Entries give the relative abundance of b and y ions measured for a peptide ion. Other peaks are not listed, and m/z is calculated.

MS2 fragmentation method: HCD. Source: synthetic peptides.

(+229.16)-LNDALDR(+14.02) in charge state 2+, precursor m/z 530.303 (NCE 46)
BEGIN PEAKS
189.135 1.00 y1,
304.162 0.05 y2,
343.254 0.12 b1,
417.246 0.03 y3,
457.297 0.09 b2,
488.283 0.32 y4,
572.324 0.51 b3,
603.310 0.06 y5,
643.361 0.17 b4,
717.353 0.04 y6,
756.445 0.02 b5,
871.472 0.04 b6
END PEAKS

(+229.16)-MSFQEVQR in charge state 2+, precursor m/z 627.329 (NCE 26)
BEGIN PEAKS
175.119 0.78 y1,
303.178 0.08 y2,
361.211 0.42 b1,
402.246 0.59 y3,
448.243 0.15 b2,
531.289 0.04 y4,
595.311 0.21 b3,
659.347 0.08 y5,
723.370 0.29 b4,
806.416 0.12 y6,
852.412 1.00 b5,
893.448 0.50 y7,
951.481 0.49 b6,
1079.539 0.44 b7
END PEAKS

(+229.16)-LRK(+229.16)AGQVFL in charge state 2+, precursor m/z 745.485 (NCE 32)
BEGIN PEAKS
132.102 0.01 y1,
279.170 0.12 y2,
343.254 0.04 b1,
378.239 0.01 y3,
464.329 0.09 b4²⁺,
492.840 0.09 b5²⁺,
499.355 0.08 b2,
556.869 0.64 b6²⁺,
574.361 0.03 y8²⁺,
606.403 0.89 b7²⁺,
679.937 1.00 b8²⁺,
927.650 0.01 b4,
991.614 0.04 y7,
1112.730 0.03 b6,
1147.715 0.02 y8,
1211.799 0.03 b7
END PEAKS

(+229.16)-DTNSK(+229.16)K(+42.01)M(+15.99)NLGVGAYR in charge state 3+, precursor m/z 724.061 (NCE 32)
BEGIN PEAKS
175.119 1.00 y1,
338.182 0.09 y2,
345.197 0.70 b1,
409.219 0.06 y3,
446.245 0.14 b2,
466.241 0.25 y4,
502.792 0.44 b5²⁺,
560.288 0.19 b3,
565.309 0.15 y5,
587.845 0.62 b6²⁺,
622.331 0.43 y6,
647.320 0.08 b4,
661.363 0.16 b7²⁺,
718.384 0.97 b8²⁺,
735.415 0.23 y7,
762.432 0.06 y11²⁺,
774.926 0.15 b9²⁺,
803.437 0.18 b10²⁺,
849.458 0.52 y8,
852.971 0.11 b11²⁺,
881.482 0.47 b12²⁺,
913.493 0.09 y14²⁺,
917.001 0.14 b13²⁺,
996.493 0.04 y9,
998.532 0.12 b14²⁺
END PEAKS

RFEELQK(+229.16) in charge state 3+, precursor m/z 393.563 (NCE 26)
BEGIN PEAKS
252.671 0.05 y2²⁺,
304.177 0.10 b2,
309.213 0.01 y3²⁺,
376.276 0.73 y1,
433.219 0.18 b3,
504.334 0.51 y2,
562.262 1.00 b4,
617.418 0.03 y3,
675.346 0.20 b5
END PEAKS

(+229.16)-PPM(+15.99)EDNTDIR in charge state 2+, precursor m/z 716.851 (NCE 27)
BEGIN PEAKS
175.119 0.06 y1,
288.203 1.00 y2,
618.321 0.08 y5,
700.354 0.01 b4,
733.348 0.01 y6,
815.381 0.04 b5,
1145.498 0.16 b8
END PEAKS

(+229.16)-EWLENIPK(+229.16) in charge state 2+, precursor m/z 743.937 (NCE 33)
BEGIN PEAKS
359.213 0.35 b1,
376.276 0.07 y1,
473.328 1.00 y2,
545.292 0.17 b2,
586.413 0.07 y3,
658.376 0.12 b3,
700.456 0.09 y4,
787.419 0.10 b4,
829.498 0.06 y5,
901.462 0.15 b5,
942.582 0.03 y6,
1014.546 0.09 b6,
1128.661 0.02 y7
END PEAKS

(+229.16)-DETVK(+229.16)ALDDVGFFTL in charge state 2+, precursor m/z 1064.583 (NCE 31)
BEGIN PEAKS
233.150 0.07 y2,
345.197 0.65 b1,
380.218 0.03 y3,
474.240 0.06 b2,
608.371 0.12 b7²⁺,
665.885 0.56 b8²⁺,
674.356 0.05 b4,
723.398 1.00 b9²⁺,
772.932 0.38 b10²⁺,
801.443 0.61 b11²⁺,
874.977 0.93 b12²⁺,
948.511 0.57 b13²⁺,
999.035 0.27 b14²⁺,
1330.762 0.05 b8,
1445.789 0.08 b9,
1783.968 0.06 y14
END PEAKS